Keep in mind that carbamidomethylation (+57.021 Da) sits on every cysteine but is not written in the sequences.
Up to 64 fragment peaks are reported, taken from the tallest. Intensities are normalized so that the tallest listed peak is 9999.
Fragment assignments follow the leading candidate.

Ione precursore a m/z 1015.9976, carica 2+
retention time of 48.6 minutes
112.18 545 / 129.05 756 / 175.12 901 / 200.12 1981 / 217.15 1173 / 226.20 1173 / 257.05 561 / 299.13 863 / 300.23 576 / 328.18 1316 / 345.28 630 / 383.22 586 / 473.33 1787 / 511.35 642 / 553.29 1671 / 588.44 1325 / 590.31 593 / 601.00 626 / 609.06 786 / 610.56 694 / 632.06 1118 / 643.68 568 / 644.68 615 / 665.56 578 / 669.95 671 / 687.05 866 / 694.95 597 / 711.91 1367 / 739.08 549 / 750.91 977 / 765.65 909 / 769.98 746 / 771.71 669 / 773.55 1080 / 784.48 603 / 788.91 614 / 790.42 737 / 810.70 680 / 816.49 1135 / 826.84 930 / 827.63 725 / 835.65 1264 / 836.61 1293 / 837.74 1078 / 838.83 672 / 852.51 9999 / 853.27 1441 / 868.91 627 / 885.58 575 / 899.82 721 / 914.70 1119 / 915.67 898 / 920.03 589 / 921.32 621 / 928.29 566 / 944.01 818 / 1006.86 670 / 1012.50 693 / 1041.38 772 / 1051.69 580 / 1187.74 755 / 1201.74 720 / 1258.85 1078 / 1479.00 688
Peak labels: y1 +R at 175.12 | y3 +GL at 345.28 | y4 +Q at 473.33 | y5 +D at 588.44 | y7 +EV at 816.49 | y11 at 1187.74 | y12 +A at 1258.85 | y16++ at 852.51 | b2 +AG at 129.05 | b3 +A at 200.12 | b4 +Q at 328.18 | b6 +PQ at 553.29 | b8 +GY at 773.55
Best candidate: AGAQPQGYAGSQVEVDQGLR - 0.99
Calculated mass: 2029.9817 Da; Intensity explained: 38%; Order not shown by the fragments: A1-G2, P5-Q6, G7-Y8, G10-V13, E14-V15, G18-L19

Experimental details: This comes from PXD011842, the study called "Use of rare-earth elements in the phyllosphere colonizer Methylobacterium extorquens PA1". Organism(s): Methylorubrum extorquens PA1. Experimental condition: strain: PA1; material: bacterial cells. enzyme=trypsin. Spectra were recorded on Orbitrap Fusion using HCD fragmentation. Expect fragment mass errors of up to 0.5 m/z.